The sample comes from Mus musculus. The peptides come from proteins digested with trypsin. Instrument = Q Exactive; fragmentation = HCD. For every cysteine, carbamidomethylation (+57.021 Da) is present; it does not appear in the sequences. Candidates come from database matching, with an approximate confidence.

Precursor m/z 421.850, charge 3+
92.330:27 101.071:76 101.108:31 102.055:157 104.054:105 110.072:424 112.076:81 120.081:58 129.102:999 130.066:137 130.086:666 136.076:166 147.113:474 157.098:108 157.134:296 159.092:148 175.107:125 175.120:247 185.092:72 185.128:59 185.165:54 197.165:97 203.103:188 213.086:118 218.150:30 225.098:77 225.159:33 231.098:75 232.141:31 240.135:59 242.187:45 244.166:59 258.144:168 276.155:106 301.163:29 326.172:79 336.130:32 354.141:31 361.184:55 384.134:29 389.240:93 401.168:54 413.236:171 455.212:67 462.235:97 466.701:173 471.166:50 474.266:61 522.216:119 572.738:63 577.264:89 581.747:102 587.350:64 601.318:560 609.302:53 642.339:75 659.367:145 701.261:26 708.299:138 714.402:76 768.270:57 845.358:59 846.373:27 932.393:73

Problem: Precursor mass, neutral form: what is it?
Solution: The expression (m/z − 1.00728) × 3 evaluates to 1262.528 Da.

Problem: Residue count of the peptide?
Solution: The peptide is 10 residues long.

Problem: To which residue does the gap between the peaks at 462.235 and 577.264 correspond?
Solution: It works out to 115.029, which fits aspartate (D) (residue mass 115.027).

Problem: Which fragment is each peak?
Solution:
y1 +K: 147.11
y2 +E: 276.16
y3 +W: 462.24
y4 +D: 577.26
y5 +M: 708.30
y6 +H: 845.36
y7 +S: 932.39
y7^2: 466.70
y9^2 +TE: 581.75
b2 +TT: 203.10
y1-H2O: 129.10
y1-NH3: 130.09
y2-H2O: 258.14
y2-NH3^2: 130.07
y8-H2O^2: 522.22
y9-H2O^2: 572.74
b2-H2O: 185.09
b4-H2O: 401.17
a2: 175.11
int. TE-H2O: 213.09
int. SH: 225.10
int. TE: 231.10
int. ESH-H2O: 336.13
int. ESH: 354.14
int. HMD: 384.13
int. SHMD: 471.17
imm K: 101.11
imm E: 102.06
imm M: 104.05
imm H: 110.07
imm W: 159.09

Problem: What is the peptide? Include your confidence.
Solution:
- TTESHMDWEK | 0.99

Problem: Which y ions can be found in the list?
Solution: y1, y2, y3, y4, y5, y6, y7 and y9.

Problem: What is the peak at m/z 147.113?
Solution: m/z 147.113, ion y1, the last residue (K), charge 1+.

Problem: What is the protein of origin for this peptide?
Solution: Nucleolar transcription factor 1 (Ubtf, P25976), residues 48 to 57.

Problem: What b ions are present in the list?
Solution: b2.